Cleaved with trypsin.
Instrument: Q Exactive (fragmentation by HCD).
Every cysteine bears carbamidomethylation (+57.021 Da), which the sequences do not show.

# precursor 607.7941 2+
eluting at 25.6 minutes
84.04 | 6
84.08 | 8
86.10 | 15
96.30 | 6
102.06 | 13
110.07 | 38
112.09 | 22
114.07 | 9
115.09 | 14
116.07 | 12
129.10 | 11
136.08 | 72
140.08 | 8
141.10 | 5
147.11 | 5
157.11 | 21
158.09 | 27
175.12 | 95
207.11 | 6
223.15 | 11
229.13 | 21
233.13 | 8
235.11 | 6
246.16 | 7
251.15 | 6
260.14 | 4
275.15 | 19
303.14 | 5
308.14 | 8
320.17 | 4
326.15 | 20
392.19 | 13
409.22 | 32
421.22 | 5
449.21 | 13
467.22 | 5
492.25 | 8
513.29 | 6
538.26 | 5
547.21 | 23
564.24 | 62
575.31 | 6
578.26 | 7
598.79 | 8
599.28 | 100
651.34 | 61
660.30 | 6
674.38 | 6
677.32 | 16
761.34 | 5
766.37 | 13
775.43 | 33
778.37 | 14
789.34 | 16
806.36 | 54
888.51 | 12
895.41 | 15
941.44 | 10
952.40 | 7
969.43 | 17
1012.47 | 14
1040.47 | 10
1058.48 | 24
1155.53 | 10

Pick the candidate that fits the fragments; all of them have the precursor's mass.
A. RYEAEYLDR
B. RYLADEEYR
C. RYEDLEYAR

Best fit: C
For the b and y ions, the match counts are 7 for A, 6 for B and 15 for C.

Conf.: 0.99
Fragment matches: 84.04 is E-H2O immonium; 86.10 is L/I immonium; 102.06 is E immonium; 112.09 is R-NH3 immonium; 136.08 is Y immonium; 157.11 is y1-H2O; 158.09 is y1-NH3; 175.12 is y1; 207.11 is YA-CO internal; 229.13 is y2-NH3; 235.11 is YA internal; 246.16 is y2; 303.14 is b2-NH3; 320.17 is b2; 392.19 is y3-NH3; 409.22 is y3; 421.22 is a3; 449.21 is b3; 538.26 is y4; 547.21 is b4-NH3; 564.24 is b4; 598.79 is p-H2O²⁺; 599.28 is p-NH3²⁺; 651.34 is y5; 660.30 is b5-NH3; 677.32 is b5; 766.37 is y6; 778.37 is a6; 789.34 is b6-NH3; 806.36 is b6; 895.41 is y7; 941.44 is a7; 952.40 is b7-NH3; 969.43 is b7; 1012.47 is a8; 1040.47 is b8; 1058.48 is y8
Probable second peptide in the scan: TSHITVVVSDR (2+, m/z 607.33): 326.15 is b3; 575.31 is y5; 674.38 is y6; 775.43 is y7; 888.51 is y8